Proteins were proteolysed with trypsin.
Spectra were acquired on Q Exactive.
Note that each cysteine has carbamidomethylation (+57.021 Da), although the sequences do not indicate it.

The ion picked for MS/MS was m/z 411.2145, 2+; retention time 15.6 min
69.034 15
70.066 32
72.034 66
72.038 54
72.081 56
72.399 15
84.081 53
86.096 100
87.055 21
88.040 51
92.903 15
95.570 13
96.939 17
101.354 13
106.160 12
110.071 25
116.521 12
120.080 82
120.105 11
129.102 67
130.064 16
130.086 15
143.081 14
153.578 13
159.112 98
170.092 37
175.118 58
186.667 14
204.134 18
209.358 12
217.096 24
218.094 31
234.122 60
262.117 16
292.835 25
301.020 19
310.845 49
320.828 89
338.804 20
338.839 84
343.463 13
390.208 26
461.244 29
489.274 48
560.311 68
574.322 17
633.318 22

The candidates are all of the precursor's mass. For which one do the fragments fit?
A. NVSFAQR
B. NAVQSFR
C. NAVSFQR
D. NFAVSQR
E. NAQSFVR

NFAVSQR, listed as D.

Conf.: near certain
Fragment annotation:
mz,ion
72.081,imm. V
87.055,a1
120.080,imm. F
175.118,y1
234.122,a2
262.117,b2
390.208,y3
489.274,y4
560.311,y5